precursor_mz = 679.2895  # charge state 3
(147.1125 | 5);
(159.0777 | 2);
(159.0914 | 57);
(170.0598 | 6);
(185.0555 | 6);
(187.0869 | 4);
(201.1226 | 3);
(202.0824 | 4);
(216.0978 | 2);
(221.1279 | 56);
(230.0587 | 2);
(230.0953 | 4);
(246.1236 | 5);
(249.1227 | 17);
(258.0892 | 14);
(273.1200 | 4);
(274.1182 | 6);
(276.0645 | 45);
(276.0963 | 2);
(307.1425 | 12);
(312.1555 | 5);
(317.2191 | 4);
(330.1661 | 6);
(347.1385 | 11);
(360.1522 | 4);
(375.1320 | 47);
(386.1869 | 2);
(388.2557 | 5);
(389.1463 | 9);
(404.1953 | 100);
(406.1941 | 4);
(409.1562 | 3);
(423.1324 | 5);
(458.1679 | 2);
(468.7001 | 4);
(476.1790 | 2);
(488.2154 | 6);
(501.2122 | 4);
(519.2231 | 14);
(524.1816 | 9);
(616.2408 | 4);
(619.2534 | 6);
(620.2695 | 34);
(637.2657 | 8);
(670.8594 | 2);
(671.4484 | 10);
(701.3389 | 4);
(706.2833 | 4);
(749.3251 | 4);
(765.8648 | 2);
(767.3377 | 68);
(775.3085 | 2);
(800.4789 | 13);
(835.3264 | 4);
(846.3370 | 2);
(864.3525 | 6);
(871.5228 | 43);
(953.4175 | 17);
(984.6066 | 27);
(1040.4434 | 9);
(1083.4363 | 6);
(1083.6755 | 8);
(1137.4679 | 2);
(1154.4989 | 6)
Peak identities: y1 at 147.1125, y2 at 307.1425, y3 at 404.1953, y4 at 519.2231, y5 at 620.2695, y6 at 767.3377, y7 at 953.4175, y8 at 1040.4434, y9 at 1154.4989, b2 at 249.1227, b3 at 409.1562, b4 at 524.1816, b5 at 637.2657, b10 at 1083.4363, y3-H2O at 386.1869, y4-H2O at 501.2122, y6-H2O at 749.3251, y7-NH3^2 at 468.7001, y9-NH3 at 1137.4679, b5-H2O at 619.2534, b6-H2O at 706.2833, b8-H2O at 864.3525, a2 at 221.1279, int SA at 159.0777, int LS at 201.1226, int NS at 202.0824, int PC(cam)-CO at 230.0953, int SW-CO at 246.1236, int PC(cam) at 258.0892, int SAN at 273.1200, int SW at 274.1182, int SSAN at 360.1522, int C(cam)DL at 389.1463, int FC(cam)D at 423.1324, int C(cam)DLS at 476.1790, immonium W at 159.0914
Putative peptide: TFC(cam)DLSSANSWFTDPC(cam)K 99%
Molecular formula: C88H126N22O30S2
Monoisotopic mass: 2034.8452 Da
Precursor mass error: +0.7 ppm
Protein: SUEL-type lectin domain-containing protein (NEZAVI_LOCUS14677, A0A9P0HS40)
Position in protein: 182-198
Neutral mass: 2034.847 Da
Probable co-eluting peptide: C(cam)DVIAEGIIAAVK, 2+, precursor 679.87. Ions: b2 at 276.0645, y3 at 317.2191, b3 at 375.1320, y4 at 388.2557, b4 at 488.2154, y7 at 671.4484, y9 at 871.5228, y10 at 984.6066, y11 at 1083.6755

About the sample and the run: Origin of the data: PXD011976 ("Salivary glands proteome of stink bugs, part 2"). Derived from Nezara viridula. Experimental condition: material: salivary glands; sex and stage: mature female; extract: soluble protein extract, trypsin digest. Digestion enzyme: trypsin. Instrument used: Q Exactive Plus.